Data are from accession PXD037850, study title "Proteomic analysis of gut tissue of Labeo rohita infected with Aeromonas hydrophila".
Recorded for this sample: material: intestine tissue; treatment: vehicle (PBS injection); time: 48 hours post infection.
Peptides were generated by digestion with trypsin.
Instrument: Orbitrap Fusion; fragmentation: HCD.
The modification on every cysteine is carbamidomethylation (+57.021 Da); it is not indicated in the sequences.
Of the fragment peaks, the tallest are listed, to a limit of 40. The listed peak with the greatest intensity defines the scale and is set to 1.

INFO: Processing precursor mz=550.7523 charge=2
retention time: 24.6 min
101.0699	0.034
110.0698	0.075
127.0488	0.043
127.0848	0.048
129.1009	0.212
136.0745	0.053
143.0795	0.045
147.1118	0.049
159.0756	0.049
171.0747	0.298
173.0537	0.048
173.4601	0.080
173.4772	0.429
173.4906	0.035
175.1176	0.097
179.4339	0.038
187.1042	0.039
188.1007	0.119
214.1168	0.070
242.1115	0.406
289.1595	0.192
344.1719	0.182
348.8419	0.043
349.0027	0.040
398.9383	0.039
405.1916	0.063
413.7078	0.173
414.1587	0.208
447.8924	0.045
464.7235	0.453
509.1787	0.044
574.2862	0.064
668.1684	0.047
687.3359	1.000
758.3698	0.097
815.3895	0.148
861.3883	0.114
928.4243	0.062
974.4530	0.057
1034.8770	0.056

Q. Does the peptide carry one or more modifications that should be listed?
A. Yes, the peptide bears oxidation on P3 and oxidation on P6.

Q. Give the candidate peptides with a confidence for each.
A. GDP(ox)GAP(ox)GIDNR, probability 90%

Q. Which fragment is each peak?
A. 175.1176 [y1+ +R]; 289.1595 [y2+ +N]; 574.2862 [y5+ +GID]; 687.3359 [y6+ +P(ox)]; 344.1719 [y6++]; 758.3698 [y7+ +A]; 815.3895 [y8+ +G]; 464.7235 [y9++ +P(ox)]; 173.0537 [b2+ +GD]; 414.1587 [b5+ +P(ox)GA]; 143.0795 [internal-P(ox)G-CO]; 171.0747 [internal-P(ox)G]; 242.1115 [internal-P(ox)GA]